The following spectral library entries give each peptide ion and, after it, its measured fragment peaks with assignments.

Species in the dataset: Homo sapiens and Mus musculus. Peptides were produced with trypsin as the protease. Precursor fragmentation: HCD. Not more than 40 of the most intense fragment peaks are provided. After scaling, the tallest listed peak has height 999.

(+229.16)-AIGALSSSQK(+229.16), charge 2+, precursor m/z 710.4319
175.118 49
176.159 51
186.152 45
188.159 80
230.170 999 intact tag
248.180 89
273.212 202 a(1)
287.191 74
301.207 358 b(1)
315.260 46
343.254 77
358.265 117 y(1)-H2O
376.276 382 y(1)
386.258 100
386.304 54
414.292 139 b(2)
471.313 166 b(3)
473.329 203
485.329 154
504.334 69 y(2)
514.355 71 a(4)
542.350 179 b(4)
558.346 43
591.367 98 y(3)
598.412 67
655.436 142 b(5)
678.417 270
742.471 59 b(6)
765.426 140 y(5)
822.403 94
878.518 73 y(6)
883.510 59
1006.573 176 y(8)
1034.552 50
1044.562 76
1119.655 77 y(9)
1190.684 67
1261.710 174
1262.725 253
1265.742 126
Conf.: 99%

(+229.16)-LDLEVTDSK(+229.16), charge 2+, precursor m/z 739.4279
110.071 123
173.149 60
175.119 74
176.160 61
188.159 65
230.170 999 intact tag
315.259 202 a(1)
343.254 212 b(1)
344.251 141
376.277 194 y(1)
378.242 47
428.307 54
458.282 882 b(2)
463.308 942 y(2)
469.297 74
473.328 146
507.284 68
571.366 234 b(3)
578.336 154 y(3)
672.410 109 a(4)
679.381 309 y(4)
700.408 563 b(4)
717.406 68
730.421 112 parent-H2O²⁺
778.449 195 y(5)
799.477 240 b(5)
900.521 68 b(6)
907.491 158 y(6)
1015.549 466 b(7)
1020.577 295 y(7)
1102.576 57 b(8)
1120.599 81
1135.604 209 y(8)
1248.683 120
1302.709 79
1305.698 80
1319.721 313
1320.721 482
1322.721 233
1323.729 335
Conf.: 99%

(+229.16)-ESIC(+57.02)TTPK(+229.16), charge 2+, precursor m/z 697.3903
110.071 71
175.119 296
188.159 80
230.170 999 intact tag
248.180 117
274.187 86
312.177 82
331.217 179 a(1)
359.213 343 b(1)
376.275 153 y(1)
377.238 73
418.250 82 a(2)
446.245 344 b(2)
473.328 940 y(2)
482.246 286
531.332 110 a(3)
559.330 183 b(3)
565.307 92
574.379 112 y(3)
620.327 72
628.352 82
656.829 73
665.342 649
666.397 85
675.392 180
675.879 78
719.361 157 b(4)
820.417 224
835.456 210 y(5)
848.436 210
877.427 114
893.456 92 a(6)
921.453 228 b(6)
953.443 71
1035.570 130 y(7)
1172.551 104
1173.575 96
1174.561 77
1235.642 182
1236.640 258
Conf.: 99%

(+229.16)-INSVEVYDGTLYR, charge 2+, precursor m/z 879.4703
136.075 112 imm Y
175.119 290 y(1)
206.092 51
230.170 690 intact tag
287.191 64
315.259 233 a(1)
321.156 134 y(2)-NH3
338.183 54 y(2)
343.254 206 b(1)
358.265 69
386.260 76
457.297 115 b(2)
516.333 82 a(3)
544.329 167 b(3)
600.355 115
609.335 999 y(5)
615.402 57 a(4)
643.397 130 b(4)
772.440 323 b(5)
812.498 171
870.471 275
871.502 227 b(6)
887.423 51 y(7)
928.456 82
946.465 79
986.491 98 y(8)
1034.569 52 b(7)
1115.531 77 y(9)
1149.595 221 b(8)
1289.652 50 b(10)-H2O
1301.633 74 y(11)
1307.666 53 b(10)
1415.675 196 y(12)
1528.758 62
1582.802 56
1585.802 52
1599.799 94
1600.797 177
1602.807 127
1603.805 171
Conf.: 99%

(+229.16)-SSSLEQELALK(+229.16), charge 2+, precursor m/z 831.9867
173.149 62
176.159 62
188.159 83
230.170 999 intact tag
258.109 62 int EQ
289.207 109 a(1)
317.202 240 b(1)
376.276 696 y(1)
404.234 183 b(2)
463.271 116 a(3)
489.360 438 y(2)
491.267 335 b(3)
560.397 404 y(3)
576.356 176 a(4)
586.340 51 b(4)-H2O
604.350 279 b(4)
673.481 292 y(4)
705.396 115 a(5)
733.393 450 b(5)
750.418 70
802.525 146 y(5)
822.982 203 parent-H2O²⁺
861.451 341 b(6)
913.563 62 y(6)-NH3
930.583 171 y(6)
962.499 140 a(7)
990.493 634 b(7)
1059.624 156 y(7)
1075.583 63 a(8)
1103.576 375 b(8)
1172.701 59 y(8)
1174.614 404 b(9)
1259.735 74 y(9)
1287.699 146 b(10)
1346.768 77 y(10)
1433.797 78
1504.844 134
1505.837 251
1507.848 218
1508.844 228
Conf.: 99%